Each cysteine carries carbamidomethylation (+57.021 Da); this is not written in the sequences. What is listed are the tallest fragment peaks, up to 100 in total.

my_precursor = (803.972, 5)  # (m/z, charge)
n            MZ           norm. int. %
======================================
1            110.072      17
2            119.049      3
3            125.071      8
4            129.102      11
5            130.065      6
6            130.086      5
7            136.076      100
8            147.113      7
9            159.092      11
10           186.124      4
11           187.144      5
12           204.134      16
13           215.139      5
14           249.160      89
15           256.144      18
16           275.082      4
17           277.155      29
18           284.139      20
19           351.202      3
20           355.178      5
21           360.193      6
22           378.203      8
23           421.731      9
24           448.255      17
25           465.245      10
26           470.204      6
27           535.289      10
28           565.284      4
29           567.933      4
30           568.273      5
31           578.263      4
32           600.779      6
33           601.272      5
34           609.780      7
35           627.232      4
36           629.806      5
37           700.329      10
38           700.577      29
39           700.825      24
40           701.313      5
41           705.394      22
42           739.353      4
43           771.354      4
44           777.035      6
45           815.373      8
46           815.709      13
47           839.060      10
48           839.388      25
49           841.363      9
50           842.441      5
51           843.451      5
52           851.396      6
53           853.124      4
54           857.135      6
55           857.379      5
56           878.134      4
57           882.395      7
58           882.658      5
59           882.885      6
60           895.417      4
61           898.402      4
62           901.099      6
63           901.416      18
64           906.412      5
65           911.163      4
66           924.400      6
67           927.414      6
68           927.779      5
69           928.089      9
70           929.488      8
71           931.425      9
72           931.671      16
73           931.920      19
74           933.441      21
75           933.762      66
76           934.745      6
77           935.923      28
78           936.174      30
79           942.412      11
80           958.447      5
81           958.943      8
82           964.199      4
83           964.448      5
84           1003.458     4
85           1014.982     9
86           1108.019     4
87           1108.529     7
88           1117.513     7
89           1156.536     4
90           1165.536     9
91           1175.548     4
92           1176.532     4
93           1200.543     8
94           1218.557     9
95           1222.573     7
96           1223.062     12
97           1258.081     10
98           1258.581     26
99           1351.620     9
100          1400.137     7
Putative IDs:
- YLTLTHNCNTPWADNWLVDRGDDEAESHGLSPFGK (near certain, 99%)
Mods: only the fixed ones
Elemental formula: C176H255N49O58S
Theoretical neutral mass: 4014.8231 Da
Backbone bonds with an ion: 23 of 34
Taxon: Mus musculus
Observed mass: 4014.824 Da
Residues the ladder does not order: Y1-L2, L4-N7, P11-W12, V18-D19, R20-D23, A25-E26, G29-L30
Identified fragments: 110.07 = Imm-H, 129.10 = y1-H2O, 130.09 = y1-NH3, 136.08 = Imm-Y, 147.11 = y1, 159.09 = Imm-W, 186.12 = y2-H2O, 187.14 = int(LT-CO), 204.13 = y2, 215.14 = int(LT), 249.16 = a2, 256.14 = int(PW-CO), 275.08 = int(NC), 277.16 = b2, 284.14 = int(PW), 351.20 = y3, 355.18 = int(PWA), 360.19 = b3-H2O, 378.20 = b3, 421.73 = y8++, 448.26 = y4, 465.25 = y9++, 470.20 = int(PWAD), 535.29 = y5, 565.28 = y11++, 567.93 = y16+++, 568.27 = y16+++ 13C, 600.78 = b10-H2O++, 601.27 = b10-NH3++, 609.78 = b10++, 629.81 = y12++, 705.39 = y7, 777.04 = y21+++, 815.37 = y22+++, 815.71 = y22+++ 13C, 839.06 = y23+++, 839.39 = y23+++ 13C, 842.44 = y8, 843.45 = b7, 851.40 = y16++, 901.42 = b15++, 929.49 = y9, 933.44 = y25+++, 958.45 = y18++, 958.94 = y18++ 13C, 1003.46 = b8, 1014.98 = y19++, 1108.02 = y20++, 1108.53 = y20++ 13C, 1117.51 = b9, 1156.54 = y21-NH3++, 1200.54 = b10-H2O, 1218.56 = b10, 1222.57 = y22++, 1258.08 = y23++, 1258.58 = y23++ 13C

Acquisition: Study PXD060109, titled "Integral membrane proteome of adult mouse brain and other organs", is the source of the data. Taxonomy: Mus musculus. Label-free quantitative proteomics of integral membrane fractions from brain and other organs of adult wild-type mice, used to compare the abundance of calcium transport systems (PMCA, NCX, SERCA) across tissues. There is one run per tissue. Experimental condition: genotype: wild type; material: kidney; extract: integral membrane fraction (carbonate-extracted); time: adult. The digest was prepared with trypsin.